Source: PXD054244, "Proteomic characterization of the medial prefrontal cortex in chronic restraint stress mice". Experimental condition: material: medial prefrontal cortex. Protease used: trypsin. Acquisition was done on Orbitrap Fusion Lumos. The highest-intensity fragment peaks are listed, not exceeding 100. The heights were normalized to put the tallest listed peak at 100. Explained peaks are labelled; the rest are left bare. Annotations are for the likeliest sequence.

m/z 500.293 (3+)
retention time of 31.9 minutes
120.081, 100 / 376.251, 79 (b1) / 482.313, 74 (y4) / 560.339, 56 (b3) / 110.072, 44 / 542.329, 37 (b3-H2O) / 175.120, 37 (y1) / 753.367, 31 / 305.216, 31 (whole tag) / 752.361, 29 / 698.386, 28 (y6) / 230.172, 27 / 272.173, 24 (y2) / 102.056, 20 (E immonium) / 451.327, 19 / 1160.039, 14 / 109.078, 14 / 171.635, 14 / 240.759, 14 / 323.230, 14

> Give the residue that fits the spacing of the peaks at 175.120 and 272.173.
For a gap of 97.053, the match is proline (P), with residue mass 97.053.

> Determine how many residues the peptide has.
11 residues long.

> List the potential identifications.
[TMTpro]-APSLQSEPLPR
Confidence: near certain

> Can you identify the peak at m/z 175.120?
The peak at m/z 175.120 comes from y1, that is, the last residue (R), charge 1+.

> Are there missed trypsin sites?
None.

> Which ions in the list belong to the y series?
y1, y2, y4 and y6.

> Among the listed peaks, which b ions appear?
b1 and b3.